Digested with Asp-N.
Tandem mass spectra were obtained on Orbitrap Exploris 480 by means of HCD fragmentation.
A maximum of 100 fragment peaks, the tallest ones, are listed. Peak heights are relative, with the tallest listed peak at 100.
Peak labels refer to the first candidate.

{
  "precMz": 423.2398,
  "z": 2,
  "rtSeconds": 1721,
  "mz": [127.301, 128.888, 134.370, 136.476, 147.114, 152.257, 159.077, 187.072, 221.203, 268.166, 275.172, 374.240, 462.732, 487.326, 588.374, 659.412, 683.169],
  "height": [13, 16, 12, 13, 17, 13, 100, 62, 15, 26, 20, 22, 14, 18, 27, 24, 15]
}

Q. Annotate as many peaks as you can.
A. 147.114 y1+ | 275.172 y2+ | 374.240 y3+ | 487.326 y4+ | 588.374 y5+ | 659.412 y6+ | 187.072 b2+ | 159.077 a2+

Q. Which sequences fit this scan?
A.
* DAATIVQK (firm)